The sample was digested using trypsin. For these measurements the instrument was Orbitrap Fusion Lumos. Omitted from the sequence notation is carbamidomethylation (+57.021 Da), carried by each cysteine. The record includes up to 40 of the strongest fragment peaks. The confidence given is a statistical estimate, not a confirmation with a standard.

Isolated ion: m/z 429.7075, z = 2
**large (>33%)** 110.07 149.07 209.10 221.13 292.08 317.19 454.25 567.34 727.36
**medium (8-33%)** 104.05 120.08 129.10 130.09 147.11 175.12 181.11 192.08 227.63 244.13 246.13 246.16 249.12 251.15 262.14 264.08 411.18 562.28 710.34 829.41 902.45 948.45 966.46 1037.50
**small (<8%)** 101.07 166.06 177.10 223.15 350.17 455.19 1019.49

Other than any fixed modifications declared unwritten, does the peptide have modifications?
None.

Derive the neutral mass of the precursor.
(m/z − 1.00728) × 2 = 857.400 Da.

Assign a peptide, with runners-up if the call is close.
MCLHAAR
Assignment confidence: confident, 99%

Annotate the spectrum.
mz,ion
175.12,y1
246.16,y2
317.19,y3
454.25,y4
227.63,y4 2+
567.34,y5
727.36,y6
292.08,b2
710.34,y6-NH3
264.08,a2
181.11,HA-CO internal
209.10,HA internal
223.15,LH-CO internal
251.15,LH internal
411.18,CLH internal
104.05,imm(M)
110.07,imm(H)

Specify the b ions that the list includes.
b2.

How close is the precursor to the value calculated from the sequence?
That is an error of +0.5 ppm, since the calculated m/z is 429.7073.